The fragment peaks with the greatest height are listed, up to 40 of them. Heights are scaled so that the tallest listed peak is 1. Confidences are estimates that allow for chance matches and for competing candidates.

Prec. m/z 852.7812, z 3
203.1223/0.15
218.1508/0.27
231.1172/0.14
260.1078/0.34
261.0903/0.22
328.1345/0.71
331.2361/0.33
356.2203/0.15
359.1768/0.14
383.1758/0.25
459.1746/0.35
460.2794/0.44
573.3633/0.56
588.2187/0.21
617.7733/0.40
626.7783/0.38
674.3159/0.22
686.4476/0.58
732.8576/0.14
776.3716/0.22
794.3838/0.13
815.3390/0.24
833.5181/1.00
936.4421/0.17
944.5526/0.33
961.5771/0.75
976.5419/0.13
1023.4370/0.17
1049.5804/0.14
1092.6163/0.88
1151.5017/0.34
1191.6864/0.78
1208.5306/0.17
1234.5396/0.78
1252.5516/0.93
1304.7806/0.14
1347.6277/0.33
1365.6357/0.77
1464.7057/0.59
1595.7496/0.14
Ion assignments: y2 +AK = 218.15; y3 +L = 331.24; y4 +E = 460.28; y5 +L = 573.36; y6 +I = 686.45; y7 +F = 833.52; y8 +Q = 961.58; y9 +M = 1092.62; y10 +V = 1191.69; y11 +I = 1304.78; y18++ = 1049.58; b3 +C[Pyro-carbamidomethyl]AL = 328.13; b4 +M = 459.17; b5 +E = 588.22; b7 +QV = 815.34; b9 +AH = 1023.44; b10 +Q = 1151.50; b11 +T = 1252.55; b11++ = 626.78; b12 +I = 1365.64; b13 +V = 1464.71; b13++ = 732.86; b14 +M = 1595.75; y8-NH3 = 944.55; y17-NH3++ = 976.54; b11-H2O = 1234.54; b11-H2O++ = 617.77; b12-H2O = 1347.63; b12-H2O++ = 674.32; int VM-CO = 203.12; int VM = 231.12; int MQ = 260.11; int ME = 261.09; int ILE = 356.22; int VMQ = 359.18
Plausible peptides:
1. C[Pyro-carbamidomethyl]ALMEQVAHQTIVMQFILELAK, likely, 70%
2. other, long shot, 30%
Precursor neutral mass: 2555.322 Da

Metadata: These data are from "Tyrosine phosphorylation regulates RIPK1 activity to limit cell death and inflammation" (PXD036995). Species of origin: Homo sapiens. The study asks how tyrosine phosphorylation of RIPK1 regulates TNF-induced cell death and inflammation. For the proteomics part, Flag-tagged human RIPK1 was overexpressed in HEK293T cells and immunoprecipitated to identify associated proteins, including candidate kinases, by LC-MS/MS of excised gel bands. Conditions of this sample: strain: HEK293T; material: cells; genotype: overexpression of Flag-tagged human RIPK1; treatment: anti-Flag pull-down of Flag-RIPK1; extract: anti-Flag immunoprecipitate, in-gel tryptic digest. Protease used: trypsin. The mass spectrometer used was Orbitrap Fusion, with HCD as the fragmentation method.